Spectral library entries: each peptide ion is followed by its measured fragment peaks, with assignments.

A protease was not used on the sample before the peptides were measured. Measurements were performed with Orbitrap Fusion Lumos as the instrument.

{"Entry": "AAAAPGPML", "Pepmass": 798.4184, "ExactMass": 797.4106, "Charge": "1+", "ms2": [[102.055,2],[120.080,1],[129.102,4],[136.075,2],[199.179,1],[201.122,1],[214.118,2,"b3"],[262.110,1],[285.155,2,"b4"],[311.169,1,"int. AAAP"],[360.193,8,"y3"],[383.172,6,"int. PGPM"],[417.215,3,"y4"],[439.228,2,"b6"],[450.427,1],[496.258,3],[514.268,100,"y5"],[525.768,2],[581.165,3],[585.306,9,"y6"],[599.174,3],[609.159,8],[627.168,16],[637.155,3],[644.170,3],[645.181,12],[651.714,1],[655.163,16],[663.190,1],[667.320,3,"b8"],[672.164,3],[673.174,23],[690.176,5],[691.184,12],[696.439,5],[706.368,2],[729.893,2],[753.729,2],[756.888,2],[757.386,4],[765.896,2],[793.823,2],[813.930,2]]}
Confidence in the match: 99%

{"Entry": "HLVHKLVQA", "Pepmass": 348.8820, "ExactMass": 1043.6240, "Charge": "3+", "ms2": [[110.071,97,"H immonium"],[120.080,5],[122.081,3],[129.102,26],[138.066,3],[155.081,14],[155.092,5],[161.615,4],[167.117,11],[173.128,4],[178.133,4],[178.965,29],[183.075,4],[183.149,6],[185.164,11],[194.959,24],[195.112,32],[200.102,5,"y2-H2O"],[201.086,47,"y2-NH3"],[207.149,4],[209.139,4],[212.139,7],[223.155,41,"a2"],[224.175,4],[225.661,5],[237.134,13],[251.149,58,"b2"],[254.160,7],[266.161,16],[270.987,7],[288.998,76],[313.258,4],[327.870,4],[332.207,34,"b3-H2O"],[350.732,9],[361.233,6],[365.231,11,"int. VHK"],[378.212,33],[390.729,4],[420.245,4],[450.316,5],[459.280,46,"a4"],[460.301,5],[478.312,28,"int. LVHK"],[487.276,75,"b4"],[504.303,41],[573.385,14],[591.395,18],[615.372,100,"b5"],[641.385,11],[653.385,28],[669.415,7],[681.381,37],[690.464,3],[710.443,29,"b6-H2O"],[726.401,74],[728.452,64,"b6"],[766.469,21],[794.465,6],[799.532,96,"a7"],[811.488,17],[825.540,22],[827.522,11,"b7"],[910.555,9]]}
Confidence in the match: 98%

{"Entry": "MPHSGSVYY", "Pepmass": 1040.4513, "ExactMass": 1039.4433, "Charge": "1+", "ms2": [[104.053,13,"M immonium"],[110.071,100,"H immonium"],[136.075,10,"Y immonium"],[166.061,10],[179.092,8],[180.076,8],[197.103,9],[201.105,11,"a2"],[207.087,8],[207.124,14],[225.097,84],[232.092,10,"int. SGS"],[234.098,9],[235.118,65],[264.108,10,"int. HSG-H2O"],[282.118,18,"int. HSG"],[303.165,8],[310.113,8],[313.150,17],[322.150,13,"int. PHS"],[322.168,12],[331.160,14,"int. SGSV"],[345.143,21,"y2"],[348.147,85],[351.139,61],[366.158,82,"b3"],[369.150,53,"int. HSGS"],[379.171,9,"int. PHSG"],[422.213,21],[432.197,12],[435.179,11,"b4-H2O"],[440.223,39],[448.191,18],[450.208,73],[453.189,26,"b4"],[466.200,16,"int. PHSGS"],[468.218,47],[510.212,11,"b5"],[537.276,11],[547.260,22],[565.269,21,"int. PHSGSV"],[569.247,10,"a6"],[579.232,35,"b6-H2O"],[585.277,9],[597.242,33,"b6"],[603.286,26],[613.270,16],[631.280,31],[649.292,9],[650.305,15],[668.315,25,"a7"],[678.300,34,"b7-H2O"],[696.310,23,"b7"],[710.323,8],[728.336,13],[794.343,33,"y7-H2O"],[812.355,69,"y7"],[822.340,7],[831.378,8,"a8"],[841.362,8,"b8-H2O"],[859.374,13,"b8"],[891.393,9,"y8-H2O"],[909.407,26,"y8"],[1022.437,11,"parent-H2O"]]}
Confidence in the match: 99%

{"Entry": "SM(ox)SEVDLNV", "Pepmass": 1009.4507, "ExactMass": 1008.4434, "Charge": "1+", "ms2": [[110.071,25],[129.102,9],[136.039,13],[136.075,17],[149.058,12],[154.049,31],[171.076,13,"b2-CH4SO"],[178.150,14],[185.091,9],[189.086,9],[199.070,11],[200.037,17],[201.123,33],[215.102,12],[217.063,12],[217.081,42],[218.047,12],[226.118,11],[229.117,16],[232.128,12,"y2"],[235.074,100,"b2"],[298.138,21,"int. SEV-H2O"],[304.094,32],[316.150,24,"int. SEV"],[322.105,44,"b3"],[326.133,9,"int. EVD-H2O"],[344.144,20,"int. EVD"],[364.117,17,"int. M(ox)SE"],[369.138,11],[374.100,11],[387.149,10,"b4-CH4SO"],[392.110,11],[397.207,9],[405.142,14],[413.165,21],[415.126,12],[423.153,21,"a4"],[431.178,35,"int. SEVD"],[433.137,83,"b4-H2O"],[442.228,10,"y4-H2O"],[443.212,11,"y4-NH3"],[445.173,16],[451.148,76,"b4"],[463.184,15,"int. M(ox)SEV"],[486.221,9],[514.196,9],[522.221,21,"a5"],[532.205,40,"b5-H2O"],[544.259,10],[550.215,29,"b5"],[560.202,10],[583.234,14],[629.221,18],[643.236,9],[647.233,24,"b6-H2O"],[665.241,44,"b6"],[696.320,9],[733.306,9],[760.314,17,"b7-H2O"],[778.324,10,"b7"],[878.963,9],[893.337,10],[1019.797,12],[1019.928,12]]}
Confidence in the match: 99%